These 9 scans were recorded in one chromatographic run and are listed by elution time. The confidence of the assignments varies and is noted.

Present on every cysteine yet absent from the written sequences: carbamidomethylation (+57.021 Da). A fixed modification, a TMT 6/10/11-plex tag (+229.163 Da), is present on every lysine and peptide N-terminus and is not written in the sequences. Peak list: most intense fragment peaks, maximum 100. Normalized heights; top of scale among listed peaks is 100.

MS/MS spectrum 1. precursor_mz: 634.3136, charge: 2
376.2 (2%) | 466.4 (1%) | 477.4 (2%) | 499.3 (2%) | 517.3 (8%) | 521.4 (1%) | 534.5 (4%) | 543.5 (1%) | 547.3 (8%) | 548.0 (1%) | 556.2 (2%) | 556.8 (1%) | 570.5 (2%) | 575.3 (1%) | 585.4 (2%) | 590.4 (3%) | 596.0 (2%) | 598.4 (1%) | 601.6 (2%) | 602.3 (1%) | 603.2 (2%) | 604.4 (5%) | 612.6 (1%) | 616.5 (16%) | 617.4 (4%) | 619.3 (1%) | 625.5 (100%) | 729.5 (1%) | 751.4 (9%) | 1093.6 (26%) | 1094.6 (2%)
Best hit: no confident match

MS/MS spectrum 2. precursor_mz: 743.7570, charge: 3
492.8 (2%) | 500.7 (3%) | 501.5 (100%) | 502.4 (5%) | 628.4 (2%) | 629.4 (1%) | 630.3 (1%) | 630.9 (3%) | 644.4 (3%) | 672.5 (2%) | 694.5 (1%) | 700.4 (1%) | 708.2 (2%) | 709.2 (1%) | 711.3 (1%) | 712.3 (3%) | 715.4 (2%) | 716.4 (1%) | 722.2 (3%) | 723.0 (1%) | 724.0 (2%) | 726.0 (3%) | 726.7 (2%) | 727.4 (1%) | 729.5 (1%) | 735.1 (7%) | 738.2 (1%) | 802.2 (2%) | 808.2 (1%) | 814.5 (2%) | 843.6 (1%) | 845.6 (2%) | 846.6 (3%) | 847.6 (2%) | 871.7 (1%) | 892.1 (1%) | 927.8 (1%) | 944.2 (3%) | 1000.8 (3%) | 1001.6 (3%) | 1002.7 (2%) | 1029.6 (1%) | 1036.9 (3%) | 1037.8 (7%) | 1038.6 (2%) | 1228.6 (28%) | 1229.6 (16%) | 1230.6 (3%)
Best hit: not identified

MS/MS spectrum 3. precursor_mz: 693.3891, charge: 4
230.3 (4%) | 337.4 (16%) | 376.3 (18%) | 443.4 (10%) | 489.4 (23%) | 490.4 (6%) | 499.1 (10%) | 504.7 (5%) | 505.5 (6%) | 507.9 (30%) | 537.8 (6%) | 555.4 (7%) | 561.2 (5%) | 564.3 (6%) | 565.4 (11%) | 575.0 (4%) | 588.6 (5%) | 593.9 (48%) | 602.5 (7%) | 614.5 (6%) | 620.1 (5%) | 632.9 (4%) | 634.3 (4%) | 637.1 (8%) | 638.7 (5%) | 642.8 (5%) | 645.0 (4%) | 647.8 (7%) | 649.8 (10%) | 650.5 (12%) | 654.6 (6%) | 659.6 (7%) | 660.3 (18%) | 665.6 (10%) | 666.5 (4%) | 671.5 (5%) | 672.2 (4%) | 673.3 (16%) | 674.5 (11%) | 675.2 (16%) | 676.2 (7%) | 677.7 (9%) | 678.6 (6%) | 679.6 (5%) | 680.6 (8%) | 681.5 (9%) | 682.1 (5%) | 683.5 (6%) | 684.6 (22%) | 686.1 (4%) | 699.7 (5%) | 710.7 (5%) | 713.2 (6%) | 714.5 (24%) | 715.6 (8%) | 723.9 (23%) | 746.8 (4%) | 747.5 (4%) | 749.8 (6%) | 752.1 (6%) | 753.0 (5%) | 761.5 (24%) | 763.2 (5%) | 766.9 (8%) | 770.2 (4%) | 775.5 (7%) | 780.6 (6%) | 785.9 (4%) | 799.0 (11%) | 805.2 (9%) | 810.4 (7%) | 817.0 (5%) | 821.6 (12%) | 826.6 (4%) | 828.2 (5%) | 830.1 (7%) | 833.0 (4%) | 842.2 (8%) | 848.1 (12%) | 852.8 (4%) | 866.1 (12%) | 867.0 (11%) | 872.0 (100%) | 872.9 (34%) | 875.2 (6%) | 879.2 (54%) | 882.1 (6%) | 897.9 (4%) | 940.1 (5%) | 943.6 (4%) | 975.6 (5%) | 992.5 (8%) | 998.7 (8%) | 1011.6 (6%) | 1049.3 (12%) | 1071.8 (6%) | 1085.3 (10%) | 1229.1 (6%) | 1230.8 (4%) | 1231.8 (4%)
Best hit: unknown

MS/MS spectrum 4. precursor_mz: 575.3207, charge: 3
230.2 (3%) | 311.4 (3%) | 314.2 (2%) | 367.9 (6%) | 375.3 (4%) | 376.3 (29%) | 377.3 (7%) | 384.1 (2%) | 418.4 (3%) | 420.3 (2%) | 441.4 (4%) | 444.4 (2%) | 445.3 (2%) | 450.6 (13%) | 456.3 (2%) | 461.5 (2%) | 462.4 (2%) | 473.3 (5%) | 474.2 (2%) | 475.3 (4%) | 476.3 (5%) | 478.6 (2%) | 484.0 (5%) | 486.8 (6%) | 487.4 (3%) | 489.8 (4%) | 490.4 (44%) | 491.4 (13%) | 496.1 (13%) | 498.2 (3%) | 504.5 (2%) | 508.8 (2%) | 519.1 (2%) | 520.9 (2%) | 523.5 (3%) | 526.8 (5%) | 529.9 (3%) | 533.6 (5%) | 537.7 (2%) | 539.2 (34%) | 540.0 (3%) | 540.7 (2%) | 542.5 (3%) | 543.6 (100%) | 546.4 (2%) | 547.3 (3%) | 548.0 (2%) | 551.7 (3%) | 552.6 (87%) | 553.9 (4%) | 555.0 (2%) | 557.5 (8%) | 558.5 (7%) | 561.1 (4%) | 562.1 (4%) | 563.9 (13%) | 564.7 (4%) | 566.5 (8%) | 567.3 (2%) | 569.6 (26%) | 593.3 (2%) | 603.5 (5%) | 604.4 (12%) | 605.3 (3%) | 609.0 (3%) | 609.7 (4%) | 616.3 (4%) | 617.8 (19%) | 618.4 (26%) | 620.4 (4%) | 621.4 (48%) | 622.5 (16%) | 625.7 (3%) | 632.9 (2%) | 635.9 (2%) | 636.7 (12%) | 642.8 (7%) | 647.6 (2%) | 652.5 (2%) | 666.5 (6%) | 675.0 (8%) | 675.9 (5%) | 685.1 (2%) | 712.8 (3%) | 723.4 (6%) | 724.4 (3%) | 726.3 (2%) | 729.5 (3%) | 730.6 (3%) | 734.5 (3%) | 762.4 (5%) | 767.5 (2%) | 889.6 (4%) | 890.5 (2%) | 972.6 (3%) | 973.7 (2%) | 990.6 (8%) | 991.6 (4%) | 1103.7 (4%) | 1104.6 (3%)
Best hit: DGTILCTLMNK
Est. probability: 0.90
Protein's organism: Homo sapiens | Order not fixed by the main ion series: D1-I4
Ion assignments:
543.6 b8-H2O²⁺
552.6 b8²⁺
621.4 y3
490.4 y2
376.3 y1
569.6 parent-H2O³⁺
617.8 b9²⁺
622.5 y3 13C
496.1 b7²⁺
491.4 y2 13C
604.4 y3-NH3
675.0 b10²⁺
990.6 b7
377.3 y1 13C
991.6 b7 13C
889.6 b6
616.3 b4
475.3 a3
1103.7 b8
729.5 b5
605.3 y3-NH3 13C
418.4 y5²⁺
1104.6 b8 13C
734.5 y4
890.5 b6 13C

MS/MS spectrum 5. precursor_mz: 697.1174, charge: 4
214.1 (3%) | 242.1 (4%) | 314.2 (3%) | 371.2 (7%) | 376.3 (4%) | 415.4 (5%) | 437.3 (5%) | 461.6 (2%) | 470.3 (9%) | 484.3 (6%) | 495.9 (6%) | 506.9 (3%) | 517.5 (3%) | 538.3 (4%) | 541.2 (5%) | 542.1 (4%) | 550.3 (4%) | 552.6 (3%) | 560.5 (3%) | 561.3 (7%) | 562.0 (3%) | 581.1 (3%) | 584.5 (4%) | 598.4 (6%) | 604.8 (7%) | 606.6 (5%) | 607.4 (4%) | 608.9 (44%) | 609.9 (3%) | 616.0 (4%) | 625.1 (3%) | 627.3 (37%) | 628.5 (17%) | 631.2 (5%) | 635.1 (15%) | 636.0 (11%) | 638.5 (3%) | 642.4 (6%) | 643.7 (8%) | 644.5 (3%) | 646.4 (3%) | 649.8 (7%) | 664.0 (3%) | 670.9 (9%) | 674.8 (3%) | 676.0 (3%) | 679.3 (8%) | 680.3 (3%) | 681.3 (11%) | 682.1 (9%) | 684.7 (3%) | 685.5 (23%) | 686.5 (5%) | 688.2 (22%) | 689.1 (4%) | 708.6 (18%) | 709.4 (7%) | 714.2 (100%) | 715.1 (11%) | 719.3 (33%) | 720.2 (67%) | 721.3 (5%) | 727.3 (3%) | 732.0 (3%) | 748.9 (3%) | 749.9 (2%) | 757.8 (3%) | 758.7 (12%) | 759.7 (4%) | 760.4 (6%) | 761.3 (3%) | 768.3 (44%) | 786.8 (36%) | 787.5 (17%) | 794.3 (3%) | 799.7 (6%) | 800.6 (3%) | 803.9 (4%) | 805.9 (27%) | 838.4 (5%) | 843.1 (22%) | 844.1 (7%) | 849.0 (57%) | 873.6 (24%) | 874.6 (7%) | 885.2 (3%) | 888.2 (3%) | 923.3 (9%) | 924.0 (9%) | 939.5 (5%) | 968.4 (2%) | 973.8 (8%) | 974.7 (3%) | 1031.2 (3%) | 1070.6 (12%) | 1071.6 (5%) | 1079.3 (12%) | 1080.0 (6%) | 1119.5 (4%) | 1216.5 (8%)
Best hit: no confident match

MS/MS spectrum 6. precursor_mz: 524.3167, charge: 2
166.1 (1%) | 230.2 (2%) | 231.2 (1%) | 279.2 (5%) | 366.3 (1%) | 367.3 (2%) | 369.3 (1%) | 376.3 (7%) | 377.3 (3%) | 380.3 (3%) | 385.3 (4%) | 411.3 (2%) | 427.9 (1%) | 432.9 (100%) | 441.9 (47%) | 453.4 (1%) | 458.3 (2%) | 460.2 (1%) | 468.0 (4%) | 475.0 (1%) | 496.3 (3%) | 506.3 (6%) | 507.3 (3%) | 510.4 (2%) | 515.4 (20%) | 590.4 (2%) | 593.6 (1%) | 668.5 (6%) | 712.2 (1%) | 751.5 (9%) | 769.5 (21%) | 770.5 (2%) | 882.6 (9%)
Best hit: DLPLTLF
Est. probability: 0.75
Ion assignments:
769.5 b5
515.4 parent-H2O²⁺
751.5 b5-H2O
882.6 b6
668.5 b4
279.2 y2
380.3 y3
770.5 b5 13C
166.1 y1

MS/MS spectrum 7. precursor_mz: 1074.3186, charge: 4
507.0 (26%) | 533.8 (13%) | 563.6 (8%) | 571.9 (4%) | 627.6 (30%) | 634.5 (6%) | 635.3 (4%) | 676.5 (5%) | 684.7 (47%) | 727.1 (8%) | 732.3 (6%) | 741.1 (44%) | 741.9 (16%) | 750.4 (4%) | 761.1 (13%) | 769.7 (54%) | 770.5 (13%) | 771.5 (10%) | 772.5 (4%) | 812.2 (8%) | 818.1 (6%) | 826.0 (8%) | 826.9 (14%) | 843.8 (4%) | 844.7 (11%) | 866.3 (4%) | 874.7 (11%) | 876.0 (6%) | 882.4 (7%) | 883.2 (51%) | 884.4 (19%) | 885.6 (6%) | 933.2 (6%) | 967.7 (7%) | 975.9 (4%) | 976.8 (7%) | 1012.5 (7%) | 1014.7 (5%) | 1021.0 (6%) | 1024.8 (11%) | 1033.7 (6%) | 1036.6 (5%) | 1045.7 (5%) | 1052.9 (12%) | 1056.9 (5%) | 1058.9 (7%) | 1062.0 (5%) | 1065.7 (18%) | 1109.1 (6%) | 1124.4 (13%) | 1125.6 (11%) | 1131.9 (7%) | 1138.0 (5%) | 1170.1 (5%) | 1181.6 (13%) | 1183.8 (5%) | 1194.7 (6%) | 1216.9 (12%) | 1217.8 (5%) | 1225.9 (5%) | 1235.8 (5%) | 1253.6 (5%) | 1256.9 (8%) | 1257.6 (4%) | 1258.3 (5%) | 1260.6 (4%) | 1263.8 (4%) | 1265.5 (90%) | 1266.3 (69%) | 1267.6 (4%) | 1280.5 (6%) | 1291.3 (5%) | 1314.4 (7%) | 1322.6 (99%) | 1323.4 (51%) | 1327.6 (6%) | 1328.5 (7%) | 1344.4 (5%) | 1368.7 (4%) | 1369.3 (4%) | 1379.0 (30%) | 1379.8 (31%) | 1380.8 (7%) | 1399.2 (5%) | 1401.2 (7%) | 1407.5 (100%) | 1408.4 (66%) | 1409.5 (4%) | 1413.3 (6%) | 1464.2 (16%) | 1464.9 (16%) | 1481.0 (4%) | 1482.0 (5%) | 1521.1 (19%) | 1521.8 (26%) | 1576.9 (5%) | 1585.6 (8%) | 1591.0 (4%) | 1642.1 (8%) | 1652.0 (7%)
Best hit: not identified

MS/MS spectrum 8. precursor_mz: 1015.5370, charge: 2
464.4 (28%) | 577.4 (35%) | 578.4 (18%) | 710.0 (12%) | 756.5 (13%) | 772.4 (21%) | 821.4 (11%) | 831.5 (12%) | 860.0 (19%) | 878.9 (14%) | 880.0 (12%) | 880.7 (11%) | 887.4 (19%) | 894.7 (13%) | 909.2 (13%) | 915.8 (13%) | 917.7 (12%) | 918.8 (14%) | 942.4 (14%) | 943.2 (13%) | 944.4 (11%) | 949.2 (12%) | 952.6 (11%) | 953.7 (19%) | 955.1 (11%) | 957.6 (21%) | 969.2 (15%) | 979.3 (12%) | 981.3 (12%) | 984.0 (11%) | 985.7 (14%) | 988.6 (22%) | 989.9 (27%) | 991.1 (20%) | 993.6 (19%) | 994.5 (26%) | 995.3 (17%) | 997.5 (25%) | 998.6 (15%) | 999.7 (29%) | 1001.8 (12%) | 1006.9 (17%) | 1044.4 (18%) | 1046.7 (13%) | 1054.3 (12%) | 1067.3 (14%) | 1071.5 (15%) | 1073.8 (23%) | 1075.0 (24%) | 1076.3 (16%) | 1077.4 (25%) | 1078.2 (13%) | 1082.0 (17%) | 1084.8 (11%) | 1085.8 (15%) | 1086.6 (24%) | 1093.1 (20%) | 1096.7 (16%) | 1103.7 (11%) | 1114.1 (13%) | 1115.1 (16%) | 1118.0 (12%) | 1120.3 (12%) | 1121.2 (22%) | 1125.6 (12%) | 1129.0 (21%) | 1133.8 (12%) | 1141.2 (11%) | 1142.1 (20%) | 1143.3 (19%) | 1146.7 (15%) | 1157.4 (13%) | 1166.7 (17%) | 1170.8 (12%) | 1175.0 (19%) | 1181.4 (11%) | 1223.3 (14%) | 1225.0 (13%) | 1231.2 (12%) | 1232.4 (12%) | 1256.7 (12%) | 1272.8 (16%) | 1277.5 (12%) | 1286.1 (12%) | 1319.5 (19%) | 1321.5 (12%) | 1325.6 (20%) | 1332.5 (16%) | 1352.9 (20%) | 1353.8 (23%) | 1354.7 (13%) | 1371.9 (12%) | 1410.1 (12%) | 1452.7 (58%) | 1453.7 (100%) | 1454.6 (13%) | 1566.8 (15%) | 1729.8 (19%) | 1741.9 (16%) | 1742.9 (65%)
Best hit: no peptide assigned

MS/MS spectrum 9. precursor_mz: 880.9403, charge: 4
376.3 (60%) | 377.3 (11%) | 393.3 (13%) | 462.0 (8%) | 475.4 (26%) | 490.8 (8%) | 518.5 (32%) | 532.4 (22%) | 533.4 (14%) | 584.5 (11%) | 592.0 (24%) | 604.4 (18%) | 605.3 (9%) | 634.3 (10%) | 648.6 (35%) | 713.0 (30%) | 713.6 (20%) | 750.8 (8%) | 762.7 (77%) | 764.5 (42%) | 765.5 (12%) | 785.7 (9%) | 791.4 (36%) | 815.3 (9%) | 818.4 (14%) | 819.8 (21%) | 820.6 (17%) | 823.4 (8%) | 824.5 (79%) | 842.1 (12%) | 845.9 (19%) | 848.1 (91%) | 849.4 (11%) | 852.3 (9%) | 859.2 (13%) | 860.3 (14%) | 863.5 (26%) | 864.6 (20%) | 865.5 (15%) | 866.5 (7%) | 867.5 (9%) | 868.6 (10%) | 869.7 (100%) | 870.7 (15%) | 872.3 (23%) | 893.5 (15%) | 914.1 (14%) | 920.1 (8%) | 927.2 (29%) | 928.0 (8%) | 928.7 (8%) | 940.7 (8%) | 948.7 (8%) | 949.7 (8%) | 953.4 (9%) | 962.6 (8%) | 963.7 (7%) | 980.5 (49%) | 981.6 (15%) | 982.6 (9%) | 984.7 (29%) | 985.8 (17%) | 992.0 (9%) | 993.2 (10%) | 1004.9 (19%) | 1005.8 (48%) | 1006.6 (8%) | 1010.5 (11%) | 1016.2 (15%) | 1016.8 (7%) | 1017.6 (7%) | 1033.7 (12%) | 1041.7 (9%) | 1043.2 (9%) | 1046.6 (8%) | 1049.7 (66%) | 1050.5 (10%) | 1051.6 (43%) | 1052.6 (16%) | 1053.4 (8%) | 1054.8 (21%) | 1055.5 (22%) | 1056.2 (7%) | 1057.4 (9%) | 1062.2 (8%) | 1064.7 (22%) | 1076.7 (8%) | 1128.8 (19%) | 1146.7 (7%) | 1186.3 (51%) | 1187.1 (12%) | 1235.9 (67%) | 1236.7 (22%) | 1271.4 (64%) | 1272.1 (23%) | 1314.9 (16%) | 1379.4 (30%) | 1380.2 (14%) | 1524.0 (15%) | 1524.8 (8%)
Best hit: none found

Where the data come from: The sample material stems from Homo sapiens. The proteins had been digested by trypsin. The mass spectrometer used was Orbitrap Fusion Lumos, with CID as the fragmentation method. Fragment tolerance: 0.5 m/z.